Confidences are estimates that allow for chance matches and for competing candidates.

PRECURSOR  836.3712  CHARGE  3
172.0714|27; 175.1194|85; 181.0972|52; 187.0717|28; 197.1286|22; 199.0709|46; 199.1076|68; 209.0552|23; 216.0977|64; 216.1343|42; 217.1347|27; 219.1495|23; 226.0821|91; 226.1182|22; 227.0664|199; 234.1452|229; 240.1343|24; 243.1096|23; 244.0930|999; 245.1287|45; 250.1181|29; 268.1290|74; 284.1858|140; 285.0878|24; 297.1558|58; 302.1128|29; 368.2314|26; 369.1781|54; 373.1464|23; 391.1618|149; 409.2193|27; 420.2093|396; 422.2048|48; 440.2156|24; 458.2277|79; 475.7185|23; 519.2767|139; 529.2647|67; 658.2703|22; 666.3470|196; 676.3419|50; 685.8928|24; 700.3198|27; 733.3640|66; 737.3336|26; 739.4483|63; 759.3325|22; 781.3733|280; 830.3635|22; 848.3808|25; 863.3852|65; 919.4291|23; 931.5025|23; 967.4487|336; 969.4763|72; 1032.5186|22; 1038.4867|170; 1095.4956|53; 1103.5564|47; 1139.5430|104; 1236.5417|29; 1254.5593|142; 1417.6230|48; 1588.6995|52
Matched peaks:
244.0930 b2+
420.2093 y4+
967.4487 y8+
781.3733 y7+
234.1452 y2+
227.0664 b2-NH3+
666.3470 y6+
1038.4867 y9+
391.1618 b3+
1254.5593 y11+
519.2767 y5+
1139.5430 y10+
226.0821 b2-H2O+
458.2277 internal PTSTA
199.1076 internal PT
529.2647 internal PTSTAA
216.0977 a2+
1588.6995 y14+
181.0972 internal PT-H2O
1417.6230 y12+
245.1287 internal FP
216.1343 y2-H2O+
302.1128 internal WD
1236.5417 y11-H2O+
187.0717 internal GE
217.1347 internal FP-CO
700.3198 y12-H2O++
172.0714 internal GN
848.3808 b8+
475.7185 y8-NH3++
243.1096 internal AGN
919.4291 b9+
373.1464 b3-H2O+
830.3635 y15++
759.3325 b7-H2O+
Match: DQFPTSTAAGNYDTAWDFVGESK - 99%
PTMs: none
Formula: C111H155N27O40
Calculated monoisotopic mass: 2506.0925 Da
Error: -0.3 ppm
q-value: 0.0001
Organism: Myxococcus xanthus
Order not shown by the fragments: D1-Q2, P4-A8, G10-N11, G20-E21, S22-K23

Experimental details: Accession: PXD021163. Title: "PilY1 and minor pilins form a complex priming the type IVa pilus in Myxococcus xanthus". Sample origin: Myxococcus xanthus DK 1622. Cleaved with trypsin. Note that the instrument was Q Exactive.